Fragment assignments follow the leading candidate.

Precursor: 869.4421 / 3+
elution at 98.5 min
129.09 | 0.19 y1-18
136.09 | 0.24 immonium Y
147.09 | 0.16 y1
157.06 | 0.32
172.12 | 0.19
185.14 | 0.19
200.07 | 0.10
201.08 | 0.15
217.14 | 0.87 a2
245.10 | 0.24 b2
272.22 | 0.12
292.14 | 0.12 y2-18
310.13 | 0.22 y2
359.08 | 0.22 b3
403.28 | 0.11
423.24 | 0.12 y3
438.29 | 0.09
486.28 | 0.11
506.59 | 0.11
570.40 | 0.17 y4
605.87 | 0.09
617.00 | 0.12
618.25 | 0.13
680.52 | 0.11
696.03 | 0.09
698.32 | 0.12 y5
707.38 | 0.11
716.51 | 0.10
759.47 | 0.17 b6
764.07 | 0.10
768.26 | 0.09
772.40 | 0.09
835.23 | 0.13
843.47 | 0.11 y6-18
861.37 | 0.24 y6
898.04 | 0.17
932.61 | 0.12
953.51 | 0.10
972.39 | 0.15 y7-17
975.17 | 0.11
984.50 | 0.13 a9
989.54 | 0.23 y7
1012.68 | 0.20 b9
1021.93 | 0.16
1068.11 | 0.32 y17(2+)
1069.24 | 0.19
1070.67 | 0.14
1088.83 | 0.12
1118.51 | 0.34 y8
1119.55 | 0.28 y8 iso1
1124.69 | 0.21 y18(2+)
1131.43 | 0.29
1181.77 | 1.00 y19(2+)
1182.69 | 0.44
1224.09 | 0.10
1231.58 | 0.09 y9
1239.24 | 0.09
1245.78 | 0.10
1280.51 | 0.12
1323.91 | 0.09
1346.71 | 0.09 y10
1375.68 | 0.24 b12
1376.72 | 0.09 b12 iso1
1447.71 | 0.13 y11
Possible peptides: {"MINLMRPGVFTDIEQYQFLYK": 0.99}
Modifications: none | Elemental formula: C121H184N28O32S2 | Matched intensity: 57% | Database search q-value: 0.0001 | From protein: Receptor-type tyrosine-protein phosphatase zeta (Ptprz1, B9EKR1) | Neutral mass: 2605.304 Da | Stretches of unproven order: M1-I2, M5-R6, P7-V9

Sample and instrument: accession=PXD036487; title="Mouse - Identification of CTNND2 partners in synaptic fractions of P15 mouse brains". In terms of species, the sample is from Mus musculus. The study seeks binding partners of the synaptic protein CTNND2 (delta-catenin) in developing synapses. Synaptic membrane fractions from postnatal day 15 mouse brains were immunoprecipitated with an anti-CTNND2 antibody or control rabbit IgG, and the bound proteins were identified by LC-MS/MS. Recorded for this sample: strain: Swiss; material: brain synaptic membrane fraction; time: postnatal day 15. The proteins were cleaved with trypsin. Instrument: Orbitrap Fusion (fragmentation by HCD). Fragment masses are of low resolution, good to about 0.5 m/z.